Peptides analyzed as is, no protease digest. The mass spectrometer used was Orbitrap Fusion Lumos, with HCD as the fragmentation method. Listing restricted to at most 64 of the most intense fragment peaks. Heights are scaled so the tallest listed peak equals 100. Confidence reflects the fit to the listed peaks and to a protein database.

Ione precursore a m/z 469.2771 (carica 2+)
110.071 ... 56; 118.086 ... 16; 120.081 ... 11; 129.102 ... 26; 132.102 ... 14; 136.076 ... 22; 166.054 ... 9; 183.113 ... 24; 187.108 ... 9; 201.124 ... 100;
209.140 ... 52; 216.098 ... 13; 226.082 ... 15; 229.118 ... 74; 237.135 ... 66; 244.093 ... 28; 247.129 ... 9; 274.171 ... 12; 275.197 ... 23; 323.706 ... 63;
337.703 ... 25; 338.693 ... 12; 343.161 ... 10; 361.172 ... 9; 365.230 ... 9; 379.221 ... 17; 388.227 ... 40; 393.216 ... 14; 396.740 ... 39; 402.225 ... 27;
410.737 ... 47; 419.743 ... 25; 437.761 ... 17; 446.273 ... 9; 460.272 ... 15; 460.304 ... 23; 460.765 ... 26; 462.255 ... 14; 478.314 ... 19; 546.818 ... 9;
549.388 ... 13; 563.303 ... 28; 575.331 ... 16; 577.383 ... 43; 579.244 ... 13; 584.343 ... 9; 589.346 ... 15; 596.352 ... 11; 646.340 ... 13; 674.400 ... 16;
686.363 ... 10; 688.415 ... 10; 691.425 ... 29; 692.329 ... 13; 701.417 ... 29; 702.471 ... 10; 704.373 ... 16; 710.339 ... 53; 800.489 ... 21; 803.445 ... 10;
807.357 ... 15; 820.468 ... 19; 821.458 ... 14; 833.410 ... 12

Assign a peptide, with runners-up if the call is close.
1) HVKLVNEV - 0.99

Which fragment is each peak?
[(118.086, "y1"), (247.129, "y2"), (361.172, "y3"), (701.417, "y6"), (800.489, "y7"), (237.135, "b2"), (365.230, "b3"), (478.314, "b4"), (577.383, "b5"), (691.425, "b6"), (820.468, "b7"), (410.737, "b7 2+"), (229.118, "y2-H2O"), (343.161, "y3-H2O"), (460.304, "b4-H2O"), (674.400, "b6-NH3"), (337.703, "b6-NH3 2+"), (803.445, "b7-NH3"), (402.225, "b7-NH3 2+"), (209.140, "a2"), (549.388, "a5"), (460.272, "precursor-H2O 2+"), (460.765, "precursor-NH3 2+"), (216.098, "int. NE-CO"), (226.082, "int. NE-H2O"), (244.093, "int. NE"), (110.071, "imm(H)")]

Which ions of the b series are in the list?
b2, b3, b4, b5, b6 and b7.

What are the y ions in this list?
y1, y2, y3, y6 and y7.